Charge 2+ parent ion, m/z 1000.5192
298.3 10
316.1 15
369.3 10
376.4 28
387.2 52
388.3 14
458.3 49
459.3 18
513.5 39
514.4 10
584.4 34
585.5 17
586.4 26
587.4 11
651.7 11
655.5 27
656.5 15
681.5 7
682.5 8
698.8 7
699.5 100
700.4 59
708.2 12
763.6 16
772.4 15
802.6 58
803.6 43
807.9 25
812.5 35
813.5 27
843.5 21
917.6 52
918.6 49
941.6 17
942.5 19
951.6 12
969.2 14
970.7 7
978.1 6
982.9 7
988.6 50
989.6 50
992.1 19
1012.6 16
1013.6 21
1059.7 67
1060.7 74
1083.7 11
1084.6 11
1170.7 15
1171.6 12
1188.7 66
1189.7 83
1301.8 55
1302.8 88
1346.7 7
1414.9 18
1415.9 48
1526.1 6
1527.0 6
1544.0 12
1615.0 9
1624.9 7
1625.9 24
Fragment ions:
  376.4 y(1)
  513.5 y(2)
  584.4 y(3)
  655.5 y(4)
  802.6 y(5)
  917.6 y(6)
  988.6 y(7)
  1059.7 y(8)
  1188.7 y(9)
  1301.8 y(10)
  651.7 y(10)^2
  1414.9 y(11)
  708.2 y(11)^2
  807.9 y(13)^2
  316.1 b(3)
  387.2 b(4)
  458.3 b(5)
  586.4 b(6)
  699.5 b(7)
  812.5 b(8)
  941.6 b(9)
  1012.6 b(10)
  1083.7 b(11)
  1624.9 b(16)
  970.7 y(7)-H2O
  1526.1 y(12)-NH3
  298.3 b(3)-H2O
  369.3 b(4)-H2O
  681.5 b(7)-H2O
  682.5 b(7)-NH3
  1170.7 y(9)-H2O or a(12)
  388.3 b(4) isotope
  459.3 b(5) isotope
  514.4 y(2) isotope
  585.5 y(3) isotope
  587.4 b(6) isotope
  656.5 y(4) isotope
  700.4 b(7) isotope
  1527.0 y(12)-NH3 isotope
Suggested sequence: (+42.01)-GSEAAQLLEAADFAAHK(+229.16) (confidence 0.99)
Elemental formula: C85[13C]4H139N22[15N]O29
Calculated mass: 1999.0214 Da
Matched intensity: 61%
Bond coverage: 14 of 16
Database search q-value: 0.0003
Protein: Guanosine-3',5'-bis(diphosphate) 3'-pyrophosphohydrolase MESH1 (Hddc3, Q9D114)
Protein positions: 2-18
Species: Mus musculus
Measured neutral mass: 1999.024 Da

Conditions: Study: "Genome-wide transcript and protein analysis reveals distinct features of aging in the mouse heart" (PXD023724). Taxonomy: Mus musculus. Sample details: strain: Diversity Outbred; material: heart; mixed in run: 10 mice of ages 6, 12 and 18 months, both sexes. Proteolytic enzyme: trypsin. Acquisition: CID on Orbitrap Fusion. MS2 resolution: low (0.5 m/z tolerance).